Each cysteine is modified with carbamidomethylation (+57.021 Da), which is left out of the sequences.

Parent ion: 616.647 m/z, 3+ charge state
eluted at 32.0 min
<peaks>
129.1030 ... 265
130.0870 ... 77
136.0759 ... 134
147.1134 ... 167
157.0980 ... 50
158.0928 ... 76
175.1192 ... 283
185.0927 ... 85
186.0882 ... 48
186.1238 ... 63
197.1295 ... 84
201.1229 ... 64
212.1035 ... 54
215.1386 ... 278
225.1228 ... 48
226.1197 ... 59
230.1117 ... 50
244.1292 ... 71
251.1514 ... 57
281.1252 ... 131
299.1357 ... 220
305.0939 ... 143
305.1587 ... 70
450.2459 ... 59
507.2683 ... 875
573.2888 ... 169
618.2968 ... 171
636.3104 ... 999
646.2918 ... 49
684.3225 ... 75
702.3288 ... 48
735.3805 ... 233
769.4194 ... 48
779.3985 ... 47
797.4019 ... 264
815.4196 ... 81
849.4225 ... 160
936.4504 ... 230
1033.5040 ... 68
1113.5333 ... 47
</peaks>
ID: EIN[Deamidated]KSELPSNVEGGAFR (prob. 95%)
PTMs: deamidation on N3 | Formula: C79H126N22O29 | Theoretical neutral mass: 1846.9061 Da | Cleavages seen: 10 of 16 | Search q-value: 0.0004 | Species: Sordaria macrospora | Residues the ladder does not order: E1-S5, G14-F16
Identified fragments:
636.3104  y6
507.2683  y5
175.1192  y1
215.1386  a2
797.4019  b7-H2O
735.3805  y7
936.4504  y9
299.1357  internal PSN
618.2968  y6-H2O
573.2888  b5
849.4225  y8
281.1252  internal PSN-H2O
185.0927  internal PS
815.4196  b7
158.0928  y1-NH3
684.3225  b6-H2O
244.1292  internal N[Deamidated]K
305.1587  y2-NH3
1033.5040  y10
450.2459  y4
157.0980  internal PS-CO
702.3288  b6
186.0882  internal GGA
225.1228  b2-H2O
1113.5333  b10

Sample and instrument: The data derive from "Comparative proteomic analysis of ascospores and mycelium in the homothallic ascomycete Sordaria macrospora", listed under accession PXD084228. Taxon: Sordaria macrospora. The sample: genotype: wild type; medium: SWG medium. The protease used was trypsin. Instrument and fragmentation method: Q Exactive HF, HCD.